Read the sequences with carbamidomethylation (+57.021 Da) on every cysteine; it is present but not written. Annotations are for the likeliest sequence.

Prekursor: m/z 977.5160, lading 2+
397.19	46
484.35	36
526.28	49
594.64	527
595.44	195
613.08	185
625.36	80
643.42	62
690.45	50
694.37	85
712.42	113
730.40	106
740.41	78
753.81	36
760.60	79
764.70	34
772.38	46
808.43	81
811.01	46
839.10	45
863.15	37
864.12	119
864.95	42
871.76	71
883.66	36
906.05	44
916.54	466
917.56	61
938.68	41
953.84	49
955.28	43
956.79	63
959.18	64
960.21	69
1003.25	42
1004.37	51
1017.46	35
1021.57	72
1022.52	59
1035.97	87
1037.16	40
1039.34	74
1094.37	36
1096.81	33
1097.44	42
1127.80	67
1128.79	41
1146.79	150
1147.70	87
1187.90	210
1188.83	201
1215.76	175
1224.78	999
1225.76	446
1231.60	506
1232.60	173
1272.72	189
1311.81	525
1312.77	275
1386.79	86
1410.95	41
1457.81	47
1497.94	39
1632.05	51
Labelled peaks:
ion	m/z
y8	772.38
y10 +GS	916.54
y13 +PGG	1127.80
y14 +P	1224.78
y14 2+	613.08
y15 +S	1311.81
y16 +V	1410.95
y17 +S	1497.94
b6	643.42
b7 +S	730.40
b5-H2O	526.28
b6-H2O	625.36
b7-H2O	712.42
y10 iso1	917.56
y13 iso1	1128.79
y14 iso1	1225.76
y15 iso1	1312.77
Proposed peptide: VEVESVSPPGGGSSGALAVVR (high, 90%)
Formula: C83H140N24O30
Calculated monoisotopic mass: 1953.0167 Da
Bonds covered: 7 of 20
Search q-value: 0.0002
Neutral mass: 1953.017 Da
Order not fixed by the main ion series: V1-E4, P9-G11, G12-S13, S14-R21

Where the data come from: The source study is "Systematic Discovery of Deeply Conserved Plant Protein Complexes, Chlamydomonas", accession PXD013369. Biological source: Chlamydomonas reinhardtii. Conditions of this sample: run type: fraction series; strain: UTEX 2337 (cell wall-less); material: whole cells; extract: nuclear extract (CelLytic PN kit); method: size exclusion fractionation (BioSep-SEC-s4000), Orbitrap Fusion; fraction: 27. The protease here was trypsin. Fragment masses are of low resolution, good to about 0.5 m/z.